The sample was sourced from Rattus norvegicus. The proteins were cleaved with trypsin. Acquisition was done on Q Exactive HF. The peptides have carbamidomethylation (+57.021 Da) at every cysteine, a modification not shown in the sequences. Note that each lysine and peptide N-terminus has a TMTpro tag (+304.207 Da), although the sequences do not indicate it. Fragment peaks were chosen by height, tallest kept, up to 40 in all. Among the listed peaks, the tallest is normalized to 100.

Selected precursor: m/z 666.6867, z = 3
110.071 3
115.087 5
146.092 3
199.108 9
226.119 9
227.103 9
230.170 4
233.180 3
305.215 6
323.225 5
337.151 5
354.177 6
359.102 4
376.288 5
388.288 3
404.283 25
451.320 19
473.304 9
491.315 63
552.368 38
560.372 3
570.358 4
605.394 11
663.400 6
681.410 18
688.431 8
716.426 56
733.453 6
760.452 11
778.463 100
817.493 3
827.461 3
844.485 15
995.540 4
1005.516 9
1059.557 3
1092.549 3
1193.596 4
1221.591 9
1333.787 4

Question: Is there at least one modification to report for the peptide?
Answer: Negative.

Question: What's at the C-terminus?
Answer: Lysine, symbol K.

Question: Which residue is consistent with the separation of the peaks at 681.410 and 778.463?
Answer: Measured gap 97.053 versus residue mass 97.053: a match to proline (P).

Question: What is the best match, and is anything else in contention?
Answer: VSPQQCSEPETK (99%)

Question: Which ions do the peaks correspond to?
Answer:
451.320 → y1+
552.368 → y2+
681.410 → y3+
778.463 → y4+
404.283 → b1+
491.315 → b2+
716.426 → b4+
844.485 → b5+
663.400 → y3-H2O+
760.452 → y4-H2O+
473.304 → b2-H2O+
570.358 → b3-H2O+
827.461 → b5-NH3+
376.288 → a1+
560.372 → a3+
688.431 → a4+
199.108 → int EP-CO
226.119 → int PQ
227.103 → int EP
354.177 → int PQQ
305.215 → tag ion

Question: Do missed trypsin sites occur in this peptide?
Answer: None were missed.

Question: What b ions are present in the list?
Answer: b1, b2, b4 and b5.

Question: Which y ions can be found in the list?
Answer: y1, y2, y3 and y4.